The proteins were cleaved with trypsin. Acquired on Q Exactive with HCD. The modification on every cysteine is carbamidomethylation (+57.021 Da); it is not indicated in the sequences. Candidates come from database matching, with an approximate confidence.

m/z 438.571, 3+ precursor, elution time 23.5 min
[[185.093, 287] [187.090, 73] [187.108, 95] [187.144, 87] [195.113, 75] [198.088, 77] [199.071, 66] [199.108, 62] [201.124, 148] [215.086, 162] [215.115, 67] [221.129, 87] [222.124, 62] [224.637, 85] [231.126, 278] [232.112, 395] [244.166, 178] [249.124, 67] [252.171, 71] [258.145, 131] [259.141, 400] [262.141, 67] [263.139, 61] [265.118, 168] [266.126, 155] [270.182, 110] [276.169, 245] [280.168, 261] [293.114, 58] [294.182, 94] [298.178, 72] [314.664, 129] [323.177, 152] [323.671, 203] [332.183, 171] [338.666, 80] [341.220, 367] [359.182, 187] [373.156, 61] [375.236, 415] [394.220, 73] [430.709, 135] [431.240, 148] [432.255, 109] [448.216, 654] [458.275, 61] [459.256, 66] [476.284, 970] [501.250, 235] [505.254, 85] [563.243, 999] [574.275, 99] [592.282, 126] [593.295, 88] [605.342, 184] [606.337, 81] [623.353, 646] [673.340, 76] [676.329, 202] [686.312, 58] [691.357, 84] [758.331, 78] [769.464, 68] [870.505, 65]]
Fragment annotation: {"276.169": "y2 +TR", "375.236": "y3 +V", "476.284": "y4 +T", "623.353": "y5 +F", "505.254": "b4", "592.282": "b5 +S", "691.357": "b6 +V", "259.141": "y2-NH3", "458.275": "y4-H2O", "459.256": "y4-NH3", "605.342": "y5-H2O", "222.124": "b2-H2O", "359.182": "b3-H2O", "574.275": "b5-H2O", "673.340": "b6-H2O", "394.220": "internal-KHQ"}
Candidate sequences:
1. [-17.0265]-QKHQSVFTVTR - 99%
Modified residues: cyclisation to pyroglutamate on the N-terminus
Calculated monoisotopic mass: 1312.6888 Da
Intensity explained: 33%
Bond coverage: 6 of 10
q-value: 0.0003